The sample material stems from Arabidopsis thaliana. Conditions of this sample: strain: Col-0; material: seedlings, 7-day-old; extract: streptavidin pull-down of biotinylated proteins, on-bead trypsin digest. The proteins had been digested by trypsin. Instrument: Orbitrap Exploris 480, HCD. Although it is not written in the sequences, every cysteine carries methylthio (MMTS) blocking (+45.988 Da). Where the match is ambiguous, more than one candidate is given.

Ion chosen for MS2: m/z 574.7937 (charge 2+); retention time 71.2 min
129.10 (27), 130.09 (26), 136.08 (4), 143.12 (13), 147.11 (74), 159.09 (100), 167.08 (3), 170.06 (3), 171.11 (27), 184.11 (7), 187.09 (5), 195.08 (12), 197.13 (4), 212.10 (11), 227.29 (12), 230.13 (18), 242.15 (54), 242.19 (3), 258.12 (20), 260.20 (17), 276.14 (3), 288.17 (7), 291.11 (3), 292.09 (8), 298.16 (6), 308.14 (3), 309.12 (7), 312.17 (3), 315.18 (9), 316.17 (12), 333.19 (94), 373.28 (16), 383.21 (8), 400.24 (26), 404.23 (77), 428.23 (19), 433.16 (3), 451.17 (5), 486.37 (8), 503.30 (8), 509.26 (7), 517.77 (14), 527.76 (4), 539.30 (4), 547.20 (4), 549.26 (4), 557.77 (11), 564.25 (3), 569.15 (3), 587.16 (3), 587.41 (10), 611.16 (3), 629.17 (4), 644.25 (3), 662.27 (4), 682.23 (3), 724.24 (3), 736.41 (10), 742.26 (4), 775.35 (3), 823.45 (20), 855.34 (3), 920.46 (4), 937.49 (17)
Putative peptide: NPNSCTILIK (99%)
Molecular formula: C48H85N13O15S2
Cleavages seen: 9 of 9
Order not shown by the fragments: none
Fragment assignments:
ion	m/z
y1	147.11
y1-H2O	129.10
y1-NH3	130.09
y7	823.45
y8	937.49
y2	260.20
y3	373.28
y9^2+	517.77
b2-NH3	195.08
b2	212.10
y5	587.41
y6	736.41
y4	486.37
a2	184.11
b3-NH3	309.12
y9-NH3^2+	509.26
a3	298.16
internal SCTI	451.17
y8-NH3	920.46
internal PNSCTI	662.27
y2-H2O	242.19
b3-H2O	308.14